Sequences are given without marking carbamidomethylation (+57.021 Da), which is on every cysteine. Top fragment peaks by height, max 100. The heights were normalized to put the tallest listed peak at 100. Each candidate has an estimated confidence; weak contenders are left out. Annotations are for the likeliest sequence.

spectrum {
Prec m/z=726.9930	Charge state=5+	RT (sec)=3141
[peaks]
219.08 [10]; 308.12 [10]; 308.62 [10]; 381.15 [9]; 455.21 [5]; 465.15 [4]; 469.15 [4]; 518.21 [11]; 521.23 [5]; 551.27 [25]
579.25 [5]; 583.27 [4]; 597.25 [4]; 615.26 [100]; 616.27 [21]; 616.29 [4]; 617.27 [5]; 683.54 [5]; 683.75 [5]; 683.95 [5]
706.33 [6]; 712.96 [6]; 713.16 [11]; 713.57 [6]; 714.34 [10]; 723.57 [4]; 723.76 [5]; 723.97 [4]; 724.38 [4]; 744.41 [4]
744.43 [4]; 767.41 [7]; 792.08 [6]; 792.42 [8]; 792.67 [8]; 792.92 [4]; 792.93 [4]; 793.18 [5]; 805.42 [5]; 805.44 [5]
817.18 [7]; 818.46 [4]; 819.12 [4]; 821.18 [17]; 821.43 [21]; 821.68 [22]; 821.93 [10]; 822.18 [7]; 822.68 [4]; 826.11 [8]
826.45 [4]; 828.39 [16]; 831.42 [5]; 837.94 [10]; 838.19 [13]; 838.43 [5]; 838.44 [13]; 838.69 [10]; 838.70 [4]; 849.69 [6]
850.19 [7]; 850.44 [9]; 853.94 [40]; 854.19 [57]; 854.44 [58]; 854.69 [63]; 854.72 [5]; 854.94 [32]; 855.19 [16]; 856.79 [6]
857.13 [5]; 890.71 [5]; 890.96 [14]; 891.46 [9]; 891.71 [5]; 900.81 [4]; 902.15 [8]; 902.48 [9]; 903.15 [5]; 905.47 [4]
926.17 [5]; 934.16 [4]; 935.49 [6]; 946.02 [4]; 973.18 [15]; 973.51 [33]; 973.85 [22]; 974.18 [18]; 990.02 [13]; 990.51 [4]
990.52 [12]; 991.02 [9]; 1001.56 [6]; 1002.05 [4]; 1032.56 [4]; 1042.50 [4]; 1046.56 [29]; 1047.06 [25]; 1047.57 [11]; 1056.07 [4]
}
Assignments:
b_2	219.08
y_5^2	308.12
y_3	381.15
b_4	465.15
y_4	518.21
y_5	615.26
y_5 isotope	616.27
y_7	828.39
b_27^3	902.48
b_29^3	973.51
b_19^2	990.02
b_20^2	1046.56
ID: AFMDTGLARVTTGARIFAVLKGVVDGGVNVPHSM(+15.99)K
Confidence: 99%
Alternatives: nothing close
Molecular formula: C160H264N46O46S2 | Theoretical neutral mass: 3629.9174 Da | Precursor mass error: +3.1 ppm | Cleavages seen: 10 of 34 | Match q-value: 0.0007 | Measured neutral mass: 3629.929 Da | Order not fixed by the main ion series: A1-F2, M3-D4, T5-V19, K21-G27, S33-K35

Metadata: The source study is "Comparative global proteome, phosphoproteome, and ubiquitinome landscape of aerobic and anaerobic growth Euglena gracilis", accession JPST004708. Material from Euglena gracilis was analysed. The sample: strain: NIES-48; material: cells; treatment: aerobic; medium: nitrogen-free modified Cramer-Myers medium pH 3.5; extract: K-epsilon-GG ubiquitin remnant peptide enrichment; method: timsTOF HT, 60 min gradient, DDA. The digestion used trypsin. Fragment masses are of low resolution, good to about 0.5 m/z.